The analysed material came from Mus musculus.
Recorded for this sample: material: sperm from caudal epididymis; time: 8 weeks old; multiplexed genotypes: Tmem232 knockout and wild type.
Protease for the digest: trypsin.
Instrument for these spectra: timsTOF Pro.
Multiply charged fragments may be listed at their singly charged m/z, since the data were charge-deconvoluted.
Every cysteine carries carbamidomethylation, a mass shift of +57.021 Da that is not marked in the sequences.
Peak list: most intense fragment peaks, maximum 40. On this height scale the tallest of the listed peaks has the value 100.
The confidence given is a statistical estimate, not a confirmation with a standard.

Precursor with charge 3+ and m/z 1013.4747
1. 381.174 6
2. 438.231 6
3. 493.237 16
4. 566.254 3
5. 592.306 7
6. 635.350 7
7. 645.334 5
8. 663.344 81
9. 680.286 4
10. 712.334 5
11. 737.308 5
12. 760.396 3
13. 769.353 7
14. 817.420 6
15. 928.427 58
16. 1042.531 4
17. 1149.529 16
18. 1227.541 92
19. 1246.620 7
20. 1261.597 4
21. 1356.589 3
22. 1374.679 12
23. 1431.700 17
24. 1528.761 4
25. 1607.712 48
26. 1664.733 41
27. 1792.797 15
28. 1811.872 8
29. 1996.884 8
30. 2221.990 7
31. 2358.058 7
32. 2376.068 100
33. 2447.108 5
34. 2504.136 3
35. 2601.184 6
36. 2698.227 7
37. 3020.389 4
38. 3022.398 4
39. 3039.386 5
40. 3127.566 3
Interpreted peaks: 928.427 is y10 | 1227.541 is y13 | 1356.589 is y14 | 1607.712 is y17 | 1664.733 is y18 | 1792.797 is y19 | 1996.884 is y21 | 2221.990 is y23 | 2376.068 is y25 | 2447.108 is y26 | 2504.136 is y27 | 2601.184 is y28 | 2698.227 is y29 | 438.231 is b5 | 592.306 is b7 | 663.344 is b8 | 760.396 is b9 | 817.420 is b10 | 1042.531 is b12 | 1246.620 is b14 | 1374.679 is b15 | 1431.700 is b16 | 1528.761 is b17 | 1811.872 is b20 | 2358.058 is y25-H2O | 645.334 is b8-H2O | 635.350 is a8 | 381.174 is internal PPGE | 493.237 is internal P[Oxidation]GPPGA
Candidates, best first:
* GLP[Oxidation]GPPGAPGPQGFQGPPGEP[Oxidation]GEP[Oxidation]GGSGPMGPR (speculative, 30%)
Neutral mass: 3037.402 Da